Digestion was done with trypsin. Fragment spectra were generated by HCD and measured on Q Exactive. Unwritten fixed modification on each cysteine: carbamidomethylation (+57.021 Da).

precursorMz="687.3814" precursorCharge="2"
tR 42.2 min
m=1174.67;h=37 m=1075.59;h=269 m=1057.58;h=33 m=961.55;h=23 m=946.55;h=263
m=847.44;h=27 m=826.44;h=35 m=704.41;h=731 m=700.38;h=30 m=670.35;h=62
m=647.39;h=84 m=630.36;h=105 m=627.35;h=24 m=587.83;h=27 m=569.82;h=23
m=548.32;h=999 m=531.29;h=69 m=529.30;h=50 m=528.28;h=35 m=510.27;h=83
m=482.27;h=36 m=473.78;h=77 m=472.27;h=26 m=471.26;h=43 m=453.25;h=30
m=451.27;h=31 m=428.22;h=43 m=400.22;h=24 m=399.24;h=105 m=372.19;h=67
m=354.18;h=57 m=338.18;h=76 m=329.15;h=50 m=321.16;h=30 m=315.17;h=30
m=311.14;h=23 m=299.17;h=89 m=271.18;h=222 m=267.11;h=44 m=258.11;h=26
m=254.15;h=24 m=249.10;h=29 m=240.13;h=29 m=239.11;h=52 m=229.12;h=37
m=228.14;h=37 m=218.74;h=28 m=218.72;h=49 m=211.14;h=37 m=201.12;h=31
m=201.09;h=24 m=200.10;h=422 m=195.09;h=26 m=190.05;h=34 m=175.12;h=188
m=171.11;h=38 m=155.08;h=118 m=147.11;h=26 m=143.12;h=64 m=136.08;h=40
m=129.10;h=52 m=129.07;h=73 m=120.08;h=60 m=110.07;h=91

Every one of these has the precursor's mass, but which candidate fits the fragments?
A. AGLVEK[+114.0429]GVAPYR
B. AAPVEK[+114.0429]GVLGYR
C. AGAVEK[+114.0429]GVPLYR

It is C, AGAVEK[+114.0429]GVPLYR. Count of matched b and y ions: 3 for A, 3 for B and 17 for C.

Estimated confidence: very strong, 99%
Fragment matches:
129.07 → b2
136.08 → imm(Y)
143.12 → int(AV-CO)
171.11 → int(AV)
175.12 → y1
200.10 → b3
201.12 → int(VE-CO)
211.14 → int(PL)
228.14 → int(GAV)
229.12 → int(VE)
254.15 → int(GVP)
271.18 → a4
299.17 → b4
321.16 → y2-NH3
338.18 → y2
354.18 → int(EK[+114.0429]-H2O)
372.19 → int(EK[+114.0429])
399.24 → int(K[+114.0429]GV)
400.22 → a5
428.22 → b5
451.27 → y3
453.25 → b9-H2O++
471.26 → int(VEK[+114.0429])
473.78 → y7++
528.28 → int(VEK[+114.0429]G)
529.30 → y8-H2O++
531.29 → y4-NH3
548.32 → y4
587.83 → y9++
630.36 → y5-NH3
647.39 → y5
670.35 → b6
704.41 → y6
826.44 → b8
946.55 → y7
1057.58 → y8-H2O
1075.59 → y8
1174.67 → y9